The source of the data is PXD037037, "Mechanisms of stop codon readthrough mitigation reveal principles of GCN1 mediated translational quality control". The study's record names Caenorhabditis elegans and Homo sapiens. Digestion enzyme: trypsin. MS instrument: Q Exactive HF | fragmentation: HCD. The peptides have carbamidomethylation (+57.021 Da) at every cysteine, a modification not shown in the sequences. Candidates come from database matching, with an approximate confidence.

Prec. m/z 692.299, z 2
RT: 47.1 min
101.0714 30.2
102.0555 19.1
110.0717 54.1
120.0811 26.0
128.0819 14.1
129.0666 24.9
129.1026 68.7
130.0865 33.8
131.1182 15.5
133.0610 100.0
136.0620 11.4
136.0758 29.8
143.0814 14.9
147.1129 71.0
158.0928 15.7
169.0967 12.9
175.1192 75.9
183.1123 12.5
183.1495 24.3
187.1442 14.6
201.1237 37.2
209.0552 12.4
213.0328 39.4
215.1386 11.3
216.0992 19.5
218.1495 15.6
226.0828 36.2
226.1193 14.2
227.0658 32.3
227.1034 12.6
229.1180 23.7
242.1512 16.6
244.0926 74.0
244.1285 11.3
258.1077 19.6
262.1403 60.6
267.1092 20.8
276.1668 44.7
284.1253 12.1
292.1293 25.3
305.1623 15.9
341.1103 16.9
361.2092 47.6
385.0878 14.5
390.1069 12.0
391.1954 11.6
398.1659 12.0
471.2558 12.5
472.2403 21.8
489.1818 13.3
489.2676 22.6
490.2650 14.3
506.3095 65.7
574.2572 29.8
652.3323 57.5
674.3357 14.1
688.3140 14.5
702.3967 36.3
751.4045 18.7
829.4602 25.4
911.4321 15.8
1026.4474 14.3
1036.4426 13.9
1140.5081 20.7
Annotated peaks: 101.0714 [immonium Q], 129.1026 [y1-H2O], 130.0865 [y1-NH3], 136.0758 [immonium Y], 147.1129 [y1], 216.0992 [a2], 226.0828 [b2-H2O], 227.0658 [b2-NH3], 244.0926 [b2], 244.1285 [y2-H2O], 262.1403 [y2], 341.1103 [b3-NH3], 361.2092 [y3], 390.1069 [int NDC], 391.1954 [int VYQ], 471.2558 [y4-H2O], 472.2403 [y4-NH3], 489.2676 [y4], 490.2650 [int VYQV], 652.3323 [y5], 751.4045 [y6], 911.4321 [y7], 1140.5081 [y9]
Likeliest peptide: DQNDCVYQVDK
Match confidence: almost certain, 99%
Mods: only the fixed ones | Chemical formula: C56H86N16O23S | Protein match: Decapping nuclease (eol-1, A5JYX9) | Residues: 234-244